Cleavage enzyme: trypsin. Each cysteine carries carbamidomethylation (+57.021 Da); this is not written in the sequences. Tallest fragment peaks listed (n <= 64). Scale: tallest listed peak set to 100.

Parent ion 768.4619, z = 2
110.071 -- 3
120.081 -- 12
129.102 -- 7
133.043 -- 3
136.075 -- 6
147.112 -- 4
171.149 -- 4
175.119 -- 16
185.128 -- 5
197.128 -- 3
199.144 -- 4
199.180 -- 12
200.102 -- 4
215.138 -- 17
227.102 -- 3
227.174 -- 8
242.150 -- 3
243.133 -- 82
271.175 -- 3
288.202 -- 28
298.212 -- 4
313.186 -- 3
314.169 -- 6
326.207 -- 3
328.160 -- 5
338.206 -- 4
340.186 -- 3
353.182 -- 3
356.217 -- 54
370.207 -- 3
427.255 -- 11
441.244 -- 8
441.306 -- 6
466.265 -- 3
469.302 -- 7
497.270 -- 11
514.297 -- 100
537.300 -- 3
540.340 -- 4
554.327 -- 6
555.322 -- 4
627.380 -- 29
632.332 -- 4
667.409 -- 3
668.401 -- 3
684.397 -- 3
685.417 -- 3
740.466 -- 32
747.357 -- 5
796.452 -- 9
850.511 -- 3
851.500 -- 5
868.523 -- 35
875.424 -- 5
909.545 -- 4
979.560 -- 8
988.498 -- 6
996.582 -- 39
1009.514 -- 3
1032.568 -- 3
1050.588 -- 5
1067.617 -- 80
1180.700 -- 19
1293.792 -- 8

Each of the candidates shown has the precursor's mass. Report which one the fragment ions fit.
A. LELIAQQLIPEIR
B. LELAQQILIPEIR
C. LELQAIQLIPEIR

Answer: A
Ion types: b and y; matched: 17 for A, 13 for B and 14 for C.

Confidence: confident
Fragment annotation:
- 175.119: y_1
- 185.128: IA internal
- 199.180: LI-28 internal
- 200.102: AQ internal
- 215.138: a_2
- 227.102: PE internal
- 227.174: LI internal
- 242.150: QL internal
- 243.133: b_2
- 271.175: y_2-17
- 288.202: y_2
- 298.212: LIA internal
- 313.186: IAQ internal
- 328.160: AQQ internal
- 338.206: b_3-18
- 340.186: IPE internal
- 356.217: b_3
- 370.207: QQL internal
- 427.255: ELIA internal
- 441.244: IAQQ internal
- 441.306: a_4
- 469.302: b_4
- 497.270: y_4-17
- 514.297: y_4
- 540.340: b_5
- 627.380: y_5
- 668.401: b_6
- 740.466: y_6
- 796.452: b_7
- 850.511: y_7-18
- 851.500: y_7-17
- 868.523: y_7
- 909.545: b_8
- 979.560: y_8-17
- 996.582: y_8
- 1050.588: y_9-17
- 1067.617: y_9
- 1180.700: y_10
- 1293.792: y_11